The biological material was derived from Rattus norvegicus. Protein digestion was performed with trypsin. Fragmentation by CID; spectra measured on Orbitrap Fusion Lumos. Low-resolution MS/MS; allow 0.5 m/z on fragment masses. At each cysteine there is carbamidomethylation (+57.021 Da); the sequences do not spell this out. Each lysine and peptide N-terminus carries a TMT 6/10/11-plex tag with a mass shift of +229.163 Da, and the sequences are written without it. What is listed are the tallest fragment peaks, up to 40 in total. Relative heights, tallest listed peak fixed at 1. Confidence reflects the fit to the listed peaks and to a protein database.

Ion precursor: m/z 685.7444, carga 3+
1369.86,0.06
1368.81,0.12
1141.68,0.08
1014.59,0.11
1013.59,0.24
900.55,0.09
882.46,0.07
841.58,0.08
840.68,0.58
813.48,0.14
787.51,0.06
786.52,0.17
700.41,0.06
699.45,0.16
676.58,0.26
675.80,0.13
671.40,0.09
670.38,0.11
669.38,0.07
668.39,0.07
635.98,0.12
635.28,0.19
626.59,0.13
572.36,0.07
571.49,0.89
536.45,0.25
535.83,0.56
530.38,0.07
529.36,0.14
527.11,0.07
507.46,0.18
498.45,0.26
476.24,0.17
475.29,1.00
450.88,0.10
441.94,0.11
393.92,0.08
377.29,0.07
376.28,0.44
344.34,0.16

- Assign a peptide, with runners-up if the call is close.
  SIVGLNSLGAQVPDVK (very strong)

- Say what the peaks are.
  344.34: y4++
376.28: y1
377.29: y1 M+1
393.92: y5++
450.88: b7++
475.29: y2
476.24: y2 M+1
498.45: b8-H2O++
507.46: b8++
529.36: b3
535.83: b9++
571.49: b10++
626.59: b11-H2O++
635.28: b11++
669.38: y4-H2O
670.38: y4-NH3 or y11-NH3++
675.80: b12-H2O++
699.45: b5
700.41: b5 M+1
786.52: y5
787.51: y5 M+1
813.48: b6 or y14++
840.68: b15++
882.46: b7-H2O
900.55: b7
1013.59: b8
1014.59: b8 M+1
1141.68: b10
1368.81: b12
1369.86: b12 M+1

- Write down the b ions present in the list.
  b3, b5, b7, b8, b9, b10, b11, b12 and b15.